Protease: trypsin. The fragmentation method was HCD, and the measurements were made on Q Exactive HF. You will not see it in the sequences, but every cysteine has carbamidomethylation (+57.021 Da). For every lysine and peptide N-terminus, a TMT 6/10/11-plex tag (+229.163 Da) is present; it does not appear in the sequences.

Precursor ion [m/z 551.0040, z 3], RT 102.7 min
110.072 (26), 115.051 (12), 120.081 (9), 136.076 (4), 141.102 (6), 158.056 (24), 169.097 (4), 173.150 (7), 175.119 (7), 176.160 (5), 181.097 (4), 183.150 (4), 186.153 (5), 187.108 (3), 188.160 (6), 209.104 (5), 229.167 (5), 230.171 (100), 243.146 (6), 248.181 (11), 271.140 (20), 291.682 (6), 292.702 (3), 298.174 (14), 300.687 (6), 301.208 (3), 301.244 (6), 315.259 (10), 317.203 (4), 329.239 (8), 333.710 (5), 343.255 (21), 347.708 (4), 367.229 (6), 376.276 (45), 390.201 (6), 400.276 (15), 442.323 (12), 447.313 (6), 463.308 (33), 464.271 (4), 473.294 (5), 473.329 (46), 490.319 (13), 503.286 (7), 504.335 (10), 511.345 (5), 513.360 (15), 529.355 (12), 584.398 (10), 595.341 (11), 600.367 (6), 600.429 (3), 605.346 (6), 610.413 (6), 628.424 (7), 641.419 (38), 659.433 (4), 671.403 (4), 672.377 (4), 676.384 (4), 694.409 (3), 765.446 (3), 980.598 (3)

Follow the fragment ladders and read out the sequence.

Neutral mass 1649.990 Da (precursor m/z 551.0040, 3+).

y ladder, read from the C-terminal end, beginning with water plus a proton (19.018):
y1 376.276: +357.258 = K(+229.16)
y2 463.308: +87.032 = S
y3 600.367: +137.059 = H
y4 671.403: +71.036 = A
From the last y ion up to MH+: 979.59 = a gap, not read here

Series: b; read from: N-terminus; start: a proton (1.007):
b1 329.239: +328.232 = V with the terminal +229.16
b2 400.276: +71.037 = A
b3 513.360: +113.084 = L/I
b4 584.398: +71.038 = A
b5 641.419: +57.021 = G
b(n) 980.598: +339.179 = a gap, not read here

Putting the steps together: VALAG[339.179]AHSK. This is not a full sequence. Any L could be I.

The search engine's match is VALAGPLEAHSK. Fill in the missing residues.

PLE accounts for the 339.179 gap (calc. 339.179).
Calculated mass 1649.987 Da; observed 1649.990 Da.

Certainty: firm
Interpreted peaks: tag ion = 230.171, y1 = 376.276, b5 = 641.419, y2 = 463.308, imm(H) = 110.072, b3 = 513.360, b2 = 400.276, b4 = 584.398, b1 = 329.239, y3 = 600.367, y3-H2O²⁺ = 291.682, y3²⁺ = 300.687, a1 = 301.244, y4 = 671.403, b8 = 980.598